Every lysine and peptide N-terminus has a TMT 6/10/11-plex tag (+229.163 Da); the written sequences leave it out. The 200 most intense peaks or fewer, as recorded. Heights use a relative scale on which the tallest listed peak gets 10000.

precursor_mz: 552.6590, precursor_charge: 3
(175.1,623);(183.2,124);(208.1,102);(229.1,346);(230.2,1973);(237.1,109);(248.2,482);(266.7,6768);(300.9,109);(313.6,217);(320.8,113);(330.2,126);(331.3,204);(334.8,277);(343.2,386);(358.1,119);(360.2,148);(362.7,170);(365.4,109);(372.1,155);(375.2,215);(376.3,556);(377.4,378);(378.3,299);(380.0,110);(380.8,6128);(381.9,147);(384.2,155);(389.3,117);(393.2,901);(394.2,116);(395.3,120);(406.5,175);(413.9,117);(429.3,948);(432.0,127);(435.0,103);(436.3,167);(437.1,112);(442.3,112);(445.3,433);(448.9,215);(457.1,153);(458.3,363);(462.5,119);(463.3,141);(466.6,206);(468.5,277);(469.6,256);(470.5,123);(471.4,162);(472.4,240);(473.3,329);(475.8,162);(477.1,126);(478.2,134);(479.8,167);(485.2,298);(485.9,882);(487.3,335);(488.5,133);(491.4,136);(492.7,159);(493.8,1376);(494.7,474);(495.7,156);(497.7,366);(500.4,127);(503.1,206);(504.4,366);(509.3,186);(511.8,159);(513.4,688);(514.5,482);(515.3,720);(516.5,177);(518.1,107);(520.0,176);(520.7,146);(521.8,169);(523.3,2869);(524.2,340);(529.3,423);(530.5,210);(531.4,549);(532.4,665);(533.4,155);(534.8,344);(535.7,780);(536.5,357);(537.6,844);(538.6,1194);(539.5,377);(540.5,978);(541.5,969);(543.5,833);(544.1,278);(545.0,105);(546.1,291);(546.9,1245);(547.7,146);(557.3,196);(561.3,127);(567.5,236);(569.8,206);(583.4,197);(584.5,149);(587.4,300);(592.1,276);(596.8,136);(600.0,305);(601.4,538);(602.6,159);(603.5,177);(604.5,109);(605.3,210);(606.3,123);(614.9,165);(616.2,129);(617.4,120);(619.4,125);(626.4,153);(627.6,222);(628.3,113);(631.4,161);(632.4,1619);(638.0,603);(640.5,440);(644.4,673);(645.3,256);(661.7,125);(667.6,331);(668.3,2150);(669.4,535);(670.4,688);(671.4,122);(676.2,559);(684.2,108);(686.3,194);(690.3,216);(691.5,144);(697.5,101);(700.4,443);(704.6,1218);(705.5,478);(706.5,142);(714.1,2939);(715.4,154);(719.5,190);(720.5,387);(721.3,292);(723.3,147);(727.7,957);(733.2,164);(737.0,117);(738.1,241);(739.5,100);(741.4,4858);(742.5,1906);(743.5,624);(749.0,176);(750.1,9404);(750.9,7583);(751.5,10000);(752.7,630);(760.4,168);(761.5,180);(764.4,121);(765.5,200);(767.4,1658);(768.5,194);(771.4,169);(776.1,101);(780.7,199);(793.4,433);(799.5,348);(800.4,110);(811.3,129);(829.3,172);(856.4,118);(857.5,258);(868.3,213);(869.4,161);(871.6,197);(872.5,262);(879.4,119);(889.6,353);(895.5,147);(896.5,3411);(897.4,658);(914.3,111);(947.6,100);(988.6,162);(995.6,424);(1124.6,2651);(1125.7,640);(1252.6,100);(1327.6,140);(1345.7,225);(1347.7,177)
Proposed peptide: YFQVEVEKR
Conf.: very high
Mods: only the fixed ones
Precursor mass error: +6.2 ppm
Bonds covered: 8 of 8
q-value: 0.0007
Species: Homo sapiens
Observed mass: 1654.955 Da
Order not fixed by the main ion series: none
Fragment annotation: 175.1 -> y1, 266.7 -> y2(2+), 380.8 -> y4(2+), 393.2 -> b1, 394.2 -> b1 iso1, 445.3 -> y5(2+), 485.9 -> y6-H2O(2+), 515.3 -> y2-NH3, 516.5 -> y2-NH3 iso1, 523.3 -> b2-NH3, 524.2 -> b2-NH3 iso1, 532.4 -> y2, 533.4 -> y2 iso1, 540.5 -> b2, 546.9 -> p-H2O(3+), 632.4 -> y8(2+), 644.4 -> y3-NH3, 645.3 -> y3-NH3 iso1, 668.3 -> b3, 669.4 -> b3 iso1, 741.4 -> b8(2+), 767.4 -> b4, 768.5 -> b4 iso1, 889.6 -> y5, 896.5 -> b5, 897.4 -> b5 iso1, 995.6 -> b6, 1124.6 -> b7, 1125.7 -> b7 iso1

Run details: This one is from Homo sapiens. Digestion was done with trypsin. Fragment spectra were generated by CID and measured on Orbitrap Fusion Lumos. MS2 resolution: low (0.5 m/z tolerance).